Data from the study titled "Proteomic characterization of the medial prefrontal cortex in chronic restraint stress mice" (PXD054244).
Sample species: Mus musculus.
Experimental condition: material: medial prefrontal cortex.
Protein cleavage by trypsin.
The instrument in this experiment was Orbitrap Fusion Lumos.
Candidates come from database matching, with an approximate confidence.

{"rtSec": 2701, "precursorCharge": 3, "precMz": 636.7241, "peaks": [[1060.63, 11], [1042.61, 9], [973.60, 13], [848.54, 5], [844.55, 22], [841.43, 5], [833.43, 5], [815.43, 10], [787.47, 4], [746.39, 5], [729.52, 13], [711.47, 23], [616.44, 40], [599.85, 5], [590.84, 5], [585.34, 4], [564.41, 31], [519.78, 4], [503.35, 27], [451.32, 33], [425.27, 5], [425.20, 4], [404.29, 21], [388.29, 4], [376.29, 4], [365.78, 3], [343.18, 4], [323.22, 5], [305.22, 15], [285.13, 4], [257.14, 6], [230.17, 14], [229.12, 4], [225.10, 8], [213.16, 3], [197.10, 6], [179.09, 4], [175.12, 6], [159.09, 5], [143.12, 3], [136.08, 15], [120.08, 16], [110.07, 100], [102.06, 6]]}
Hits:
- (tmtpro)-VVIIDESHFLK(tmtpro) | 0.99
Modifications: a TMTpro tag on the N-terminus and a TMTpro tag on K11 | Molecular formula: C77[13C]14H148N16[15N]4O23 | Monoisotopic mass: 1907.1377 Da | Mass error: +6.7 ppm | Explained intensity: 76% | Bonds covered: 10 of 10 | Source protein: SWI/SNF-related matrix-associated actin-dependent regulator of chromatin subfamily A-like protein 1 (Smarcal1, Q8BJL0)
Peaks accounted for: 451.32 [y1], 564.41 [y2], 711.47 [y3], 848.54 [y4], 404.29 [b1], 503.35 [b2], 616.44 [b3], 729.52 [b4], 844.55 [b5], 973.60 [b6], 1060.63 [b7], 1042.61 [b7-H2O], 376.29 [a1], 197.10 [int(SH-CO)], 213.16 [int(VI)], 225.10 [int(SH)], 229.12 [int(ID)], 102.06 [E immonium], 110.07 [H immonium], 120.08 [F immonium], 305.22 [cleaved tag]